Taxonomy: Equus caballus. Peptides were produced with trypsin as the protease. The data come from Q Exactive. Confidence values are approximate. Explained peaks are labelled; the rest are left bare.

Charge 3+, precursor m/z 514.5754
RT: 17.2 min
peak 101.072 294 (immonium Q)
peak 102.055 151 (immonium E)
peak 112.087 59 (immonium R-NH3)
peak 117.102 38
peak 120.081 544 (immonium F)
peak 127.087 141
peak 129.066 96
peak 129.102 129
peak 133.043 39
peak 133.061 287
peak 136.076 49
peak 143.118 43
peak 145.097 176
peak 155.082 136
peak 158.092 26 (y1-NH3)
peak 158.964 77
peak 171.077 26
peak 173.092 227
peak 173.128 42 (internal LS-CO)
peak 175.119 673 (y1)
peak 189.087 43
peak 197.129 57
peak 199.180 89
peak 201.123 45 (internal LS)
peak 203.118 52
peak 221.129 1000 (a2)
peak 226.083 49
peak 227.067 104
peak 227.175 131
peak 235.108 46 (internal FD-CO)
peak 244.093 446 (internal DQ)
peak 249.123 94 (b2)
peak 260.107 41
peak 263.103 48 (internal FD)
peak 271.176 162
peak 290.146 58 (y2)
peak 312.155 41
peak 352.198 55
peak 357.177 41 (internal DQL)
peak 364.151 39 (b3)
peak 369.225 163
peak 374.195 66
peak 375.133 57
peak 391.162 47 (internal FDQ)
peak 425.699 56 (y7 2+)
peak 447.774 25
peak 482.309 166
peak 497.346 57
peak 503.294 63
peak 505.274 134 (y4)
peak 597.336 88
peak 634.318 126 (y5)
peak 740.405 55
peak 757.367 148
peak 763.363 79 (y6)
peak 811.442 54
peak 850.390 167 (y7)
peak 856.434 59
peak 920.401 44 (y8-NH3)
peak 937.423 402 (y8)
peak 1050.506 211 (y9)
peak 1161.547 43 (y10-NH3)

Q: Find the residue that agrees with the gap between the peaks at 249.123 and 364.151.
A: The gap equals 115.028 and corresponds to aspartate (D), which has a residue mass of 115.027.

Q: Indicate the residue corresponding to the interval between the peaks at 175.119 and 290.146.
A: Measured gap 115.027 versus residue mass 115.027: a match to aspartate (D).

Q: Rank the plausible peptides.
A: TFDQLSSEESKDR, 99%

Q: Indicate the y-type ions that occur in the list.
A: y1, y2, y4, y5, y6, y7, y8 and y9.

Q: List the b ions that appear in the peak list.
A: b2 and b3.